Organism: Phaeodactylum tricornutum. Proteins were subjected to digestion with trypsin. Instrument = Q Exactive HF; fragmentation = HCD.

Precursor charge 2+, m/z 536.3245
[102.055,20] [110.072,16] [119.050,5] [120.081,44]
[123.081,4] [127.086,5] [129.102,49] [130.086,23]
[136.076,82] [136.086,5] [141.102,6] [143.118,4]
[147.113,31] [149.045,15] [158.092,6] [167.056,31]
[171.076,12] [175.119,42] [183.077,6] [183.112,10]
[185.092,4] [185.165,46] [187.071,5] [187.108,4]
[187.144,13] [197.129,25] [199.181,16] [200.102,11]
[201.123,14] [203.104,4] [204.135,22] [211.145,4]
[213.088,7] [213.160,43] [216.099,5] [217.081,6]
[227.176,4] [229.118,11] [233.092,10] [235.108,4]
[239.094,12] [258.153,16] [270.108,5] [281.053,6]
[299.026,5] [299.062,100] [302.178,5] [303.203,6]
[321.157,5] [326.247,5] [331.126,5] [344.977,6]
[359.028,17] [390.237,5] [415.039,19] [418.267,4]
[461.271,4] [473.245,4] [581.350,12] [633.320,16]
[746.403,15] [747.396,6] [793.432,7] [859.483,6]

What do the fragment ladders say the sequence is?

The neutral mass of the precursor (m/z 536.3245, 2+) is 1070.634 Da.

We read the y series from the C-terminus, starting from water plus a proton (19.018):
y1 147.113: +128.095 = K
y2 204.135: +57.022 = G
y3 303.203: +99.068 = V
y4 390.237: +87.034 = S
y5 461.271: +71.034 = A
y7 633.320: +172.049 = a gap that fits D + G (order open)
y8 746.403: +113.083 = L/I
y9 859.483: +113.080 = L/I
What is left from the last y ion to MH+: 212.16 = a gap that fits L/I + V (order open)

b series from the N-terminal end, starting value H+ (1.007):
b2 213.160: +212.153 = a gap that fits L/I + V (order open)
b3 326.247: +113.087 = L/I

These singly charged ions give only part of the sequence: (212.153 Da)LL(172.049 Da)ASVGK. Leu and Ile weigh the same, so both are written L.

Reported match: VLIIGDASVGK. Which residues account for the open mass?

- VL: calculated 212.152, observed 212.153
- GD: calculated 172.048, observed 172.049
Total: 1070.634 Da calculated, 1070.634 Da from the precursor.

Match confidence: firm, 99%
Assignments:
129.102	y1-H2O
185.165	a2
213.160	b2
147.113	y1
130.086	y1-NH3
204.135	y2
633.320	y7
746.403	y8
303.203	y3
859.483	y9
390.237	y4
331.126	GDAS internal
326.247	b3
461.271	y5
187.108	y2-NH3